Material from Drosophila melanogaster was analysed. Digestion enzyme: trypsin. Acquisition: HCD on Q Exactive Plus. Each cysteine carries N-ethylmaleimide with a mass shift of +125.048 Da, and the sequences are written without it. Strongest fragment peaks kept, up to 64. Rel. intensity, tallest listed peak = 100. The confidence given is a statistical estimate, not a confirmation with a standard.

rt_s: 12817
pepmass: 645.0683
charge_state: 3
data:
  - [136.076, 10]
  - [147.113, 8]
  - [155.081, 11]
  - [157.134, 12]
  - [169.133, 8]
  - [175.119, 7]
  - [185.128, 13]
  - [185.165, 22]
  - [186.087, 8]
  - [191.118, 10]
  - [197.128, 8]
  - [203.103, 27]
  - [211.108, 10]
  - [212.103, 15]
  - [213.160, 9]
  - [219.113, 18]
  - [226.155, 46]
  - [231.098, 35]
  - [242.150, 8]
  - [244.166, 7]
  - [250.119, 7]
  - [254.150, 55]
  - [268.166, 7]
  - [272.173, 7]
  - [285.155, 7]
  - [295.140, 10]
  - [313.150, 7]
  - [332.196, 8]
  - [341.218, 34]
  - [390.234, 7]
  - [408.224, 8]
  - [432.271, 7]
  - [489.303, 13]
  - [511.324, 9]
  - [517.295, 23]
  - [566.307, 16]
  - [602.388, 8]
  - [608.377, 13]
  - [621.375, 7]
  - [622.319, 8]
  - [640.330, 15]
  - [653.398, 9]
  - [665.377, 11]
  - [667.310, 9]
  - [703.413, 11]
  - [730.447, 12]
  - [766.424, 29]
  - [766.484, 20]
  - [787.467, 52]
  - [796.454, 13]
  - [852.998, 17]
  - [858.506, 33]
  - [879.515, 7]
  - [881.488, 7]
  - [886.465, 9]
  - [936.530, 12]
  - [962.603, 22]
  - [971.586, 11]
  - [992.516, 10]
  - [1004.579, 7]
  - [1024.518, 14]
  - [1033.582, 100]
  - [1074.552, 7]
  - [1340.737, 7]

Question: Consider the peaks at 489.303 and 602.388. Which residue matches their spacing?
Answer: Difference 113.085, in line with leucine or isoleucine (L/I) (residue mass 113.084).

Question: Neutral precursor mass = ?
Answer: 1932.183 Da, which is the difference m/z − 1.00728 multiplied by 3.

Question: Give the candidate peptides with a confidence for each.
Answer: {"LGALGVIAAPVLAGGAIVSGVK": "very high"}

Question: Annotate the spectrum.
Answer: y_9 = 787.47, internal-ALGV = 341.22, y_10 = 858.51, b_11 = 962.60, b_9 = 766.48, y_5 = 489.30, y_8 = 730.45, y_11 = 971.59, b_6 = 511.32, b_3 = 242.15, y_1 = 147.11, internal-AGG = 186.09, y_6 = 602.39, y_4 = 390.23, internal-APV = 268.17

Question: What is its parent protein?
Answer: Short stop, isoform H (shot, A1Z9J3), residues 2896 to 2917.